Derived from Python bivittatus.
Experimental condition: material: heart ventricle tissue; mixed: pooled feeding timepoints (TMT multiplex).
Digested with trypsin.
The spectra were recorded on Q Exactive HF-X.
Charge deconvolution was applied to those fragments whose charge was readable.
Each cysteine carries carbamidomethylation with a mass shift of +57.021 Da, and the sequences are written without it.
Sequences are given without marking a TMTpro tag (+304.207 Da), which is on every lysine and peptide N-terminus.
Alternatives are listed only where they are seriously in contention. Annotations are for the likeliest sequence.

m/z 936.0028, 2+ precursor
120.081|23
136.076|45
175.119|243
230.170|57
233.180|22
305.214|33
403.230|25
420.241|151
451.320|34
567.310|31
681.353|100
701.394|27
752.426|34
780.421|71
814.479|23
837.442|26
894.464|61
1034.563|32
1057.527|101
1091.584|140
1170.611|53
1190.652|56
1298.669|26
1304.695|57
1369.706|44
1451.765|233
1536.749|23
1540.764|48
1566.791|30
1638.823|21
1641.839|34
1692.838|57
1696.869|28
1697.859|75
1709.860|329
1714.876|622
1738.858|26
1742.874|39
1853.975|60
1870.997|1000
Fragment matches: 175.119 = y1 +R, 403.230 = y3 +LD, 701.394 = y6 +QAV, 814.479 = y7 +I, 1034.563 = y9 +GY, 1091.584 = y10 +G, 1190.652 = y11 +V, 1304.695 = y12 +N, 1451.765 = y13 +F, 420.241 = b1 +D, 567.310 = b2 +F, 681.353 = b3 +N, 780.421 = b4 +V, 837.442 = b5 +G, 894.464 = b6 +G, 1057.527 = b7 +Y, 1170.611 = b8 +I, 1298.669 = b9 +Q, 1369.706 = b10 +A, 752.426 = a4, 1870.997 = p, 120.081 = F immonium, 136.076 = Y immonium, 305.214 = intact tag
Peptide: DFNVGGYIQAVLDR
Estimated confidence: 0.99
Mods: only the fixed ones
Molecular formula: C78[13C]7H132N20[15N]2O25
Explained intensity: 64%
Bond coverage: 12 of 13
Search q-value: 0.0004
Precursor neutral mass: 1869.991 Da